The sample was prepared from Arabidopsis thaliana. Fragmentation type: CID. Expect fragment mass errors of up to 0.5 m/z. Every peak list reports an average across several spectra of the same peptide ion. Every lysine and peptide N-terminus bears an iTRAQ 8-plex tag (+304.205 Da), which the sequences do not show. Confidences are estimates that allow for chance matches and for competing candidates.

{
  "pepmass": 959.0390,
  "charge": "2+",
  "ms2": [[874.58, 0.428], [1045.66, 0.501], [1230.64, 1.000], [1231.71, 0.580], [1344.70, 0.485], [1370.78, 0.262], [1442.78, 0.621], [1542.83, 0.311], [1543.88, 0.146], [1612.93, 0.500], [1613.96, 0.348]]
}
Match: AVVIGQGDNLVGEVSR (high, 90%)
Chemical formula: C75[13C]7H141N24[15N]O27 | Theoretical neutral mass: 1916.0634 Da | Bonds covered: 4 of 15 | Stretches of unproven order: A1-V2, V3-I4, G5-Q6, G7-V11, G12-R16
Assigned peaks:
* 1230.64 = y12
* 1442.78 = y14
* 1231.71 = y12 M+1
* 1045.66 = y10
* 1370.78 = b11